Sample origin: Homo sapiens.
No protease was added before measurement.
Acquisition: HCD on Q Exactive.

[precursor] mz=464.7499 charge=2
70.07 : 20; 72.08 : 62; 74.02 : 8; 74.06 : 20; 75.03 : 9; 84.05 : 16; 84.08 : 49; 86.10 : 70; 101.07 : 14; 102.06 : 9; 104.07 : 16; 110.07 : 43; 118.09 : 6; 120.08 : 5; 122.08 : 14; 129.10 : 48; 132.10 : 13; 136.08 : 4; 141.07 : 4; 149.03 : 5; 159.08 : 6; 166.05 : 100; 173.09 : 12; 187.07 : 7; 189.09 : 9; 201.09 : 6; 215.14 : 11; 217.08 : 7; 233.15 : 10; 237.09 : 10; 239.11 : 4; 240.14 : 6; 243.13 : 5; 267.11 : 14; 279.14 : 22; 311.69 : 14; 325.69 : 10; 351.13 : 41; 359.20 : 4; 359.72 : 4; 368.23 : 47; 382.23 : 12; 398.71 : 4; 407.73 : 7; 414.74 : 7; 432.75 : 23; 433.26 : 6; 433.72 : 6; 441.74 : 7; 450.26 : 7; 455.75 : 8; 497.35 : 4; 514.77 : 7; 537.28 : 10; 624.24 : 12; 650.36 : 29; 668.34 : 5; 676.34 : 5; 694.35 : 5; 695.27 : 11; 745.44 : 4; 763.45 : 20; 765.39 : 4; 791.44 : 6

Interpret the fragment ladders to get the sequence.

The uncharged mass of the precursor at m/z 464.7499 (2+) is 927.485 Da.

y series, reading in from the C-terminus, initial value water plus a proton (19.018):
y1 166.05: +147.03 = M(+15.99)
y2 279.14: +113.09 = L/I
y(n) 791.44: +512.30 = a gap of unknown composition
From: last y ion; to: whole peptide (MH+); difference: 137.05 = H

The b series goes from the N-terminus, and its starting value is a proton (1.007):
b2 267.11: +266.10 = tentatively E + H, order unknown
b(n) 537.28: +270.17 = a gap of unknown composition
b(n) 650.36: +113.08 = L/I
b(n) 763.45: +113.09 = L/I
End of the b ladder to MH+ - H2O: 147.03 = M(+15.99)

From b 267.11, y 791.44 and the neutral mass: 129.05 = E

Reading, N- to C-terminus: HE<gap 270.17>LLM(+15.99) (unresolved stretches are given as masses). Read L as L or I.

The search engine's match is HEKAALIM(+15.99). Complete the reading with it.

Gap 270.17 -> KAA (270.169)
Peptide mass: 927.485 Da (calculated).

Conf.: almost certain, 99%
What each peak is: E-H2O immonium (84.05) | K-NH3 immonium (84.08) | L/I immonium (86.10) | E immonium (102.06) | H immonium (110.07) | y1 (166.05) | y2-CH4SO (215.14) | a2 (239.11) | b2 (267.11) | y2 (279.14) | b6(2+) (325.69) | b7(2+) (382.23) | parent-CH4SO(2+) (432.75) | parent-H2O(2+) (455.75) | b5 (537.28) | b6 (650.36) | b7-H2O (745.44) | b7 (763.45) | y7 (791.44)